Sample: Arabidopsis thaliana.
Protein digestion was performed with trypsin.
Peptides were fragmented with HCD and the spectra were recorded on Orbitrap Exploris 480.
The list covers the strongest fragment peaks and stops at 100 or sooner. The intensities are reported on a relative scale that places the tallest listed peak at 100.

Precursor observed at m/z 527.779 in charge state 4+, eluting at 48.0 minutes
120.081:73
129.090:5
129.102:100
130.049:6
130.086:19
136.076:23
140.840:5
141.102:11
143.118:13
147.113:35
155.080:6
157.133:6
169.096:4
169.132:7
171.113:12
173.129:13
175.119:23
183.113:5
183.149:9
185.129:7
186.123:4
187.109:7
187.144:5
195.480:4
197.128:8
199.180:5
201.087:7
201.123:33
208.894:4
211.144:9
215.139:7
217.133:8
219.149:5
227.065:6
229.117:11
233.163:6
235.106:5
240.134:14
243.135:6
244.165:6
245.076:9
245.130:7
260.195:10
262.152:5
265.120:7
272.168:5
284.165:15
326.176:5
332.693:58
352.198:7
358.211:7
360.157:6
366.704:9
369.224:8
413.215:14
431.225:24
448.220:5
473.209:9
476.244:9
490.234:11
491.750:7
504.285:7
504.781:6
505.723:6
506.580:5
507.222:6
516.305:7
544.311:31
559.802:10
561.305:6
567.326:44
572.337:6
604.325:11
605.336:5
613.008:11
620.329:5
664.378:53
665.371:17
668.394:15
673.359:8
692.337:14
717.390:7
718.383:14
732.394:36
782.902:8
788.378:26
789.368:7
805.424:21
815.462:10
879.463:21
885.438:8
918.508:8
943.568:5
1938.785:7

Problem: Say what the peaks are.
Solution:
m/z 147.113: y1 +K
m/z 260.195: y2 +I
m/z 187.144: y3 2+ +I
m/z 732.394: y6 +PDM[Oxidation]
m/z 366.704: y6 2+
m/z 879.463: y7 +F
m/z 504.285: y8 2+ +K
m/z 604.325: y10 2+ +AE
m/z 718.383: y12 2+ +DL
m/z 782.902: y13 2+ +E
m/z 186.123: b2 +KG
m/z 431.225: b5 +GTS
m/z 544.311: b6 +I
m/z 673.359: b7 +E
m/z 788.378: b8 +D
m/z 129.102: y1-H2O
m/z 130.086: y1-NH3
m/z 668.394: y6-CH4SO
m/z 815.462: y7-CH4SO
m/z 559.802: y9-H2O 2+
m/z 169.096: b2-NH3
m/z 326.176: b4-H2O
m/z 413.215: b5-H2O
m/z 360.157: int. FPD
m/z 473.209: int. PDM[Oxidation]I
m/z 120.081: imm. F

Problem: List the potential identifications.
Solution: KGGTSIEDLAEKFPDM[Oxidation]IIK (prob. 0.99)